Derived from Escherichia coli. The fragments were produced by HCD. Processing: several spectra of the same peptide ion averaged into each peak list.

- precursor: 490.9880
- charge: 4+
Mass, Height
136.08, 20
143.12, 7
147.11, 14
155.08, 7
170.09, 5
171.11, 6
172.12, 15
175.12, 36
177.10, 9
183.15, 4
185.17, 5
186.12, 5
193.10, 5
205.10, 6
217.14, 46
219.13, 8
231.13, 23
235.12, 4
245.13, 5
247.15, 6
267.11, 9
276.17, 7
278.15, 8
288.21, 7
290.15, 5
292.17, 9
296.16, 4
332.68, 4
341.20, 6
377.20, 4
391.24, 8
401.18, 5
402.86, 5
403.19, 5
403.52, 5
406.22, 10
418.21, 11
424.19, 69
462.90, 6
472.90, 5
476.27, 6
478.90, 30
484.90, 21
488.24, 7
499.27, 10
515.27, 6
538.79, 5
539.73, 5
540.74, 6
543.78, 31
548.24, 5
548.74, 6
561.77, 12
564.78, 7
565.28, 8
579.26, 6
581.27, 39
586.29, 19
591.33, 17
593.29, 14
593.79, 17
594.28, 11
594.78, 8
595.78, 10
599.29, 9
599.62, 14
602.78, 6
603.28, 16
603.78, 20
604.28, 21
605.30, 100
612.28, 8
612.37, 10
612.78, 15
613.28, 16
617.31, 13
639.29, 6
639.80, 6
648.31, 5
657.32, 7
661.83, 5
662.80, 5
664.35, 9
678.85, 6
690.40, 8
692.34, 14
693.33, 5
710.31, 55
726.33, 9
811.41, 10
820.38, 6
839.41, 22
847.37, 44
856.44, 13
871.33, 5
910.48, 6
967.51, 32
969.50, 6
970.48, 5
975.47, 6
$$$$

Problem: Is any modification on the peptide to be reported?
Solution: No, nothing to report.

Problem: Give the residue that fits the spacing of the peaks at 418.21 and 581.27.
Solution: The peaks are 163.06 apart, matching tyrosine (Y) with residue mass 163.06.

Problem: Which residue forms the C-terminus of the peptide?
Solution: Residue: arginine (R).

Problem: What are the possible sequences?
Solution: FGYRDSIFKHEYQDR (high, 99%)

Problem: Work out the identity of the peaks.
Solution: 605.30: y_14 3+; 424.19: y_6 2+; 710.31: y_5; 847.37: y_6; 581.27: y_4; 175.12: y_1; 839.41: b_7; 136.08: Y immonium; 586.29: y_13 3+; 561.77: y_8 2+; 418.21: y_3; 811.41: a_7; 726.33: b_6; 177.10: a_2; 488.24: y_7 2+; 975.47: y_7; 639.29: b_5; 205.10: b_2; 290.15: y_2; 401.18: y_3-NH3; 377.20: int GYR

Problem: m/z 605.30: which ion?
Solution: m/z 605.30, ion y_14 3+, the last 14 residues (GYRDSIFKHEYQDR), charge 3+.